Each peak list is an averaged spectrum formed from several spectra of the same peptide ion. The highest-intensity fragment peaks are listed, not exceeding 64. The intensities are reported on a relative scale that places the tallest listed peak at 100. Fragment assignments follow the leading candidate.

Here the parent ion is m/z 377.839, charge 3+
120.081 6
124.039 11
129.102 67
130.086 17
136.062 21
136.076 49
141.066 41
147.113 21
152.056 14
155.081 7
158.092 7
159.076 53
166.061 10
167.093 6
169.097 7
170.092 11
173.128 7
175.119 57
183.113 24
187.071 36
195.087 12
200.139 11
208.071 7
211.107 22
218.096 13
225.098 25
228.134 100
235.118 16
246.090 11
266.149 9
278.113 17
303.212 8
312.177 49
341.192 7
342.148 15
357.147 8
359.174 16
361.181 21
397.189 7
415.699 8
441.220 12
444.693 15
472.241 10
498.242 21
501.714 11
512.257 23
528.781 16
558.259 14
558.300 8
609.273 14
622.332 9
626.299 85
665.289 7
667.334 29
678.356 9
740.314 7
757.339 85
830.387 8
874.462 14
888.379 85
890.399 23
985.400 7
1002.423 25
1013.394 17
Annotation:
175.119 y1
312.177 y2
441.220 y3
512.257 y4
626.299 y5
757.339 y6
228.134 b2
158.092 y1-NH3
609.273 y5-NH3
740.314 y6-NH3
211.107 b2-NH3
200.139 a2
Best match: LNM[Oxidation]MNAEHR
Confidence: probable
Also possible: LNMM[Oxidation]NAEHR (outside chance)
Calculated monoisotopic mass: 1130.4961 Da
Intensity explained: 33%
Bond coverage: 7 of 8
Source protein: Probable Fe(2+)-trafficking protein (yggX, P0A8P3)
Order not fixed by the main ion series: L1-N2

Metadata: Species: Escherichia coli. For these spectra the fragmentation method was HCD.